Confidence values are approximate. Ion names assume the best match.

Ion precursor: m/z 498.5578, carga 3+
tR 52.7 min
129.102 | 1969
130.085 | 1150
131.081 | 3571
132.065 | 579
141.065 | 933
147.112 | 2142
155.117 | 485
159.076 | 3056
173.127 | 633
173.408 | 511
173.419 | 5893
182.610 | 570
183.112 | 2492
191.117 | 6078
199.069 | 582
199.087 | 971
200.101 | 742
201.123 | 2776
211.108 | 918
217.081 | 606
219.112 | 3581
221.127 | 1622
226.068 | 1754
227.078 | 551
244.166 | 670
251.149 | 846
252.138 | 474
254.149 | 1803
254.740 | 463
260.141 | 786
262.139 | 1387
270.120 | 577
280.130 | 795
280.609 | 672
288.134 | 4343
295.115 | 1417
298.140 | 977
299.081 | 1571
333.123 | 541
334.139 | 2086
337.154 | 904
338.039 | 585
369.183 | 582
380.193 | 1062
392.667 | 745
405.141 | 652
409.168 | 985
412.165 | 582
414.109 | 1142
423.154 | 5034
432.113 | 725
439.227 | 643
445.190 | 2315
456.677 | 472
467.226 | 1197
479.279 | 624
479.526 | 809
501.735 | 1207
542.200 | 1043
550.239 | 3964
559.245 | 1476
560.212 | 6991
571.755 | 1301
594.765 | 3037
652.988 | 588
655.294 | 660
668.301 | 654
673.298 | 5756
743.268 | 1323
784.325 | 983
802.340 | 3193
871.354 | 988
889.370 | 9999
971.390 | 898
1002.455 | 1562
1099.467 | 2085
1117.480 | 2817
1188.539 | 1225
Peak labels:
ion	m/z
y1	147.112
y2	262.139
y3	423.154
y4	560.212
y4++	280.609
y5	673.298
y5++	337.154
y6	802.340
y7	889.370
y7++	445.190
y8	1002.455
y8++	501.735
y9	1117.480
y9++	559.245
y10	1188.539
y10++	594.765
y11++	668.301
b2	159.076
y1-H2O	129.102
y1-NH3	130.085
y3-H2O	405.141
y4-H2O	542.200
y5-H2O	655.294
y6-H2O	784.325
y6-H2O++	392.667
y7-H2O	871.354
y9-H2O	1099.467
y9-H2O++	550.239
b2-H2O	141.065
b3-H2O	288.134
a2	131.081
int(LS-CO)	173.127
int(LS-H2O)	183.112
int(FA-CO)	191.117
int(LS)	201.123
int(SE)	217.081
int(FA)	219.112
int(LH)	251.149
int(HC[+58.0055])	299.081
int(FAS[+27.9949])	334.139
int(ELH)	380.193
int(LHC[+58.0055])	412.165
int(HC[+58.0055]D)	414.109
int(SELH)	467.226
Top candidate: GTFAS[+27.9949]LSELHC[+58.0055]DK (prob. 0.40)

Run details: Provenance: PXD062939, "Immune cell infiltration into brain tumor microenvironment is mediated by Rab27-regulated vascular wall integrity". Species of origin: Mus musculus. Sample conditions: genotype: Rab27a/b double heterozygous; time: 3 months of age. Digestion of the proteins employed trypsin. Analysis was carried out on Orbitrap Fusion.